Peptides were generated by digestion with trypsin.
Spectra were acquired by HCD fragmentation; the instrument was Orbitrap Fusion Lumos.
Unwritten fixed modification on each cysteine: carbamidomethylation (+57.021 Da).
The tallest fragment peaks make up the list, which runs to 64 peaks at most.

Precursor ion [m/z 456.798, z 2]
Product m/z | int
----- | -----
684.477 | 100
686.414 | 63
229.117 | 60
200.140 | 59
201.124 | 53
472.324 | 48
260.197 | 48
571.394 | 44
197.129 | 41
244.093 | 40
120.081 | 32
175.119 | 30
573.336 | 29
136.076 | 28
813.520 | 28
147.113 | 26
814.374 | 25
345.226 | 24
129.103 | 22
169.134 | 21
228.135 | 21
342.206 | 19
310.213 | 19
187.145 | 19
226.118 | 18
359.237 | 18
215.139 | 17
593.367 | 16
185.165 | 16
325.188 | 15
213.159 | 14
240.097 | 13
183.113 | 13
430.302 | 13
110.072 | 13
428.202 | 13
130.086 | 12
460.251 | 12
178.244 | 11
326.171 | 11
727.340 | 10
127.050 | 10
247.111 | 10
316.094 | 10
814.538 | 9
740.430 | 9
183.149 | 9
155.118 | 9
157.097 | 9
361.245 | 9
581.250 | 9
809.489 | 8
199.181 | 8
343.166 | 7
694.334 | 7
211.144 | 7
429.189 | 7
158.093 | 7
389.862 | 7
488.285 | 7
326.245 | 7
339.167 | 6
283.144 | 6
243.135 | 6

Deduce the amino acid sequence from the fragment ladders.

The neutral mass is 911.581 Da for the 2+ precursor at m/z 456.798.

From a start of water plus a proton (19.018), the y ions read from the C-terminal end:
y1 175.119: +156.101 = R
y3 359.237: +184.118 = perhaps A + L/I (order unknown)
y4 472.324: +113.087 = L/I
y5 571.394: +99.070 = V
y6 684.477: +113.083 = L/I
y7 813.520: +129.043 = E
From the final y ion to the whole peptide (MH+): 99.07 = V

b ladder as read from the N-terminus, with a proton (1.007) as the base:
b2 229.117: +228.110 = perhaps D + L/I, or E + V, or M + P (order unknown)
b3 342.206: +113.089 = L/I

Sequence with mass gaps: VELVL[gap 184.118]R. Read L as L or I.

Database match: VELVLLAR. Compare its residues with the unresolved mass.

LA weighs 184.121, for the gap of 184.118.
The peptide's calculated mass is 911.580 Da.

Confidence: confident, 99%
Ion assignments:
158.093 y1-NH3
175.119 y1
201.124 a2
229.117 b2
326.245 internal LVL
342.206 b3
359.237 y3
472.324 y4
571.394 y5
684.477 y6
813.520 y7